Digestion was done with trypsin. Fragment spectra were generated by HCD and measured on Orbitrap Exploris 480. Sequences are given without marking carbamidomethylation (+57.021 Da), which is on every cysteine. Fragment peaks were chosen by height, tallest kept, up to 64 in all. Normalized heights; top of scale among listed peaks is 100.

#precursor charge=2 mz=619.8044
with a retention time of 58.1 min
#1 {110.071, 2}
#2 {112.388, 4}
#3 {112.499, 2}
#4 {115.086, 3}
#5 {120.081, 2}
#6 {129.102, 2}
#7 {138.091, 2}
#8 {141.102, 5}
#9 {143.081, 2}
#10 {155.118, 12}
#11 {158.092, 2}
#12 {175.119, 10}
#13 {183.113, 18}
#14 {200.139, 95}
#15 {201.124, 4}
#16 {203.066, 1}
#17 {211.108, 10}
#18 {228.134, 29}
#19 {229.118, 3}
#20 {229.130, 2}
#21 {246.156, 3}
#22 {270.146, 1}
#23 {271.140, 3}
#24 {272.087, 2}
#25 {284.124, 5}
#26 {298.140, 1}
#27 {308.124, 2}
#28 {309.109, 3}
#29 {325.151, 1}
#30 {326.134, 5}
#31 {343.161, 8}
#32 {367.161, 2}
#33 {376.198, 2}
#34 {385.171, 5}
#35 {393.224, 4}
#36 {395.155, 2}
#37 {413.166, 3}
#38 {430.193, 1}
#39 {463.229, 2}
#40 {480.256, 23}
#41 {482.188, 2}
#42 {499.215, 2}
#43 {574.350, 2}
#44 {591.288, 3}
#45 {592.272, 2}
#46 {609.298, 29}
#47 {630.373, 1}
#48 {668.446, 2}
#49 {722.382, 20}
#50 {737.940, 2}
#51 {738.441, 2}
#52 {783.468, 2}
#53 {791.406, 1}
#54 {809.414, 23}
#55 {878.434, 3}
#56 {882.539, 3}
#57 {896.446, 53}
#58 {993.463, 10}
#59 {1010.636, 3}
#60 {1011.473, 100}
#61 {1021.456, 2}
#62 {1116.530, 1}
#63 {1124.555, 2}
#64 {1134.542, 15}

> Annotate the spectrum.
  1011.47 y9
  200.14 a2
  896.45 y8
  609.30 y5
  228.13 b2
  480.26 y4
  809.41 y7
  722.38 y6
  183.11 int SI-H2O
  211.11 b2-NH3
  175.12 y1
  343.16 b3
  326.13 b3-NH3
  201.12 int SI
  393.22 y3
  229.12 int LD
  246.16 y2
  878.43 y8-H2O
  413.17 b4-NH3
  591.29 y5-H2O
  463.23 y4-NH3
  120.08 immonium F
  376.20 y3-NH3
  1124.56 y10
  158.09 y1-NH3
  499.22 b5-H2O
  592.27 y5-NH3
  229.13 y2-NH3
  430.19 b4
  203.07 int DS
  791.41 y7-H2O
  325.15 b3-H2O

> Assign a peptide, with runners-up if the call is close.
NLDSSIESFAR, probability 99%

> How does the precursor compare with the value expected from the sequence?
The mass error is +0.3 ppm, as the calculated m/z is 619.8042.

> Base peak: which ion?
m/z 1011.473 is identified as y9, representing the last 9 residues (DSSIESFAR), charge 1+.